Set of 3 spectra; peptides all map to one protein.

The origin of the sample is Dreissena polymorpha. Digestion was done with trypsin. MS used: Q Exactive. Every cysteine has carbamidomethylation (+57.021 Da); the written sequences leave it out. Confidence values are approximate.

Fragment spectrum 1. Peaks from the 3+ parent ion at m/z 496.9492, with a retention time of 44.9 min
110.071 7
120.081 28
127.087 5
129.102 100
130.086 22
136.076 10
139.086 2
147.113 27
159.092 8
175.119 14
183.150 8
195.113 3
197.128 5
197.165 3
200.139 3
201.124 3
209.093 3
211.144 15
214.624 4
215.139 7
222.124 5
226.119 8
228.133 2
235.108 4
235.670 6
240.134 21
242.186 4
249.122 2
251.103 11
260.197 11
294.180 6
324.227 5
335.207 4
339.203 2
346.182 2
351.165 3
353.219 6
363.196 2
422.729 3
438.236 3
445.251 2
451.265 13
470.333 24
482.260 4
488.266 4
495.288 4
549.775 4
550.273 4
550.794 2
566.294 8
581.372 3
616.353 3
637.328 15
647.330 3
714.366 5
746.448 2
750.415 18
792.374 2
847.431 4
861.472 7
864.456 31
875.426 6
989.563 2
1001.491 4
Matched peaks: y1 +K at 147.113, y2 +I at 260.197, y4 +PL at 470.333, y4²⁺ at 235.670, y6 +FE at 746.448, y7 +D at 861.472, y8 +K at 989.563, y8²⁺ at 495.288, y10²⁺ +LE at 616.353, y1-H2O at 129.102, y1-NH3 at 130.086, y2-H2O at 242.186, y5-H2O at 581.372, y7-NH3²⁺ at 422.729, b2-H2O at 240.134, b3-H2O at 353.219, b4-H2O at 482.260, b6-H2O²⁺ at 363.196, b8-H2O at 1001.491, b9-H2O²⁺ at 549.775, b9-NH3²⁺ at 550.273, internal PLI at 324.227, imm. F at 120.081
Hits:
1. EKLEKDFEPLIK [0.99]

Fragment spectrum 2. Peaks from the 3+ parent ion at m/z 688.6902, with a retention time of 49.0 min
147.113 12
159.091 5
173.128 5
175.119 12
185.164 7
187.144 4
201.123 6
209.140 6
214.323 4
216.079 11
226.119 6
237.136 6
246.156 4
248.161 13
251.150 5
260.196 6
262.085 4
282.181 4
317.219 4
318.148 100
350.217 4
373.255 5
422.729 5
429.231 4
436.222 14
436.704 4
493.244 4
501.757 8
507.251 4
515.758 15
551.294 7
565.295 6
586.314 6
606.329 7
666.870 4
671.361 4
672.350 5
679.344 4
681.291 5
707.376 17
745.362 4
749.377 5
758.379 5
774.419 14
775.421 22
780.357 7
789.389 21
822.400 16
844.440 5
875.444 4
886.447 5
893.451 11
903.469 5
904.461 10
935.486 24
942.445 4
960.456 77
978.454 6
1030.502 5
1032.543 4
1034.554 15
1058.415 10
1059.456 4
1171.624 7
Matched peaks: y1 +K at 147.113, y2 +T at 248.161, y4 +GM at 436.222, y6 +GI at 606.329, y7 +T at 707.376, y8 +D at 822.400, y9 +I at 935.486, y10 +V at 1034.554, y11 +H at 1171.624, y11²⁺ at 586.314, y16²⁺ at 875.444, b6 at 681.291, b7 +V at 780.357, b8 +L at 893.451, b9 +H at 1030.502, b9²⁺ at 515.758, b10²⁺ +V at 565.295, b12²⁺ +ID at 679.344, b14²⁺ +TG at 758.379, b9-NH3²⁺ at 507.251, b14-H2O²⁺ at 749.377, internal HVL at 350.217, internal VIDT at 429.231
Hits:
1. ADKDNHVLHVIDTGIGMTK [0.99]

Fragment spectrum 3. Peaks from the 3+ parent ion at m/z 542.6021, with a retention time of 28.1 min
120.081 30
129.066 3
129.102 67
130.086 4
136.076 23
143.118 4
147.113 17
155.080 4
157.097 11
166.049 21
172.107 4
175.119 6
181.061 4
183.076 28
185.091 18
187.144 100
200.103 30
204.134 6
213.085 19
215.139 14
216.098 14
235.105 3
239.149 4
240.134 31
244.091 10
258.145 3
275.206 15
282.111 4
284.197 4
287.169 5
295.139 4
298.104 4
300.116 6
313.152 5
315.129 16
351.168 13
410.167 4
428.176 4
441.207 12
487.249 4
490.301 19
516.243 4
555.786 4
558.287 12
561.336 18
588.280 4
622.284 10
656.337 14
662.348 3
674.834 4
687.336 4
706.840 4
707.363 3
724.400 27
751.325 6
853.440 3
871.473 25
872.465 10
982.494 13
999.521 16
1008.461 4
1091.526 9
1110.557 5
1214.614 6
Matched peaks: y1 +K at 147.113, y2 +K at 275.206, y4 +SQ at 490.301, y5 +A at 561.336, y6 +Y at 724.400, y7 +F at 871.473, y8 +Q at 999.521, y10 +SQ at 1214.614, y11²⁺ +P at 656.337, b2 +AQ at 200.103, b3 +D at 315.129, y1-H2O at 129.102, y1-NH3 at 130.086, y6-NH3 at 707.363, y8-NH3 at 982.494, y9-NH3 at 1110.557, y9-NH3²⁺ at 555.786, b2-NH3 at 183.076, b3-NH3 at 298.104, a2 at 172.107, internal PS-CO at 157.097, internal PS at 185.091, internal DP at 213.085, internal SQ at 216.098, internal YA at 235.105, internal QD at 244.091, internal PSQ-H2O at 295.139, internal DPS at 300.116, internal PSQ at 313.152, internal QDPS at 428.176, internal PSQQ at 441.207, internal PSQQF at 588.280, imm. F at 120.081, imm. Y at 136.076
Hits:
1. AQDPSQQFYASQKK [0.99]

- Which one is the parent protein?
  Histidine kinase/HSP90-like ATPase domain-containing protein (DPMN_005153, A0A9D4MS56).

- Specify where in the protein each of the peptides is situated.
  ADKDNHVLHVIDTGIGMTK (138-156), EKLEKDFEPLIK (609-620), AQDPSQQFYASQKK (670-683).

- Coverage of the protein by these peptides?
  That is 45 of 798 residues, so 6%.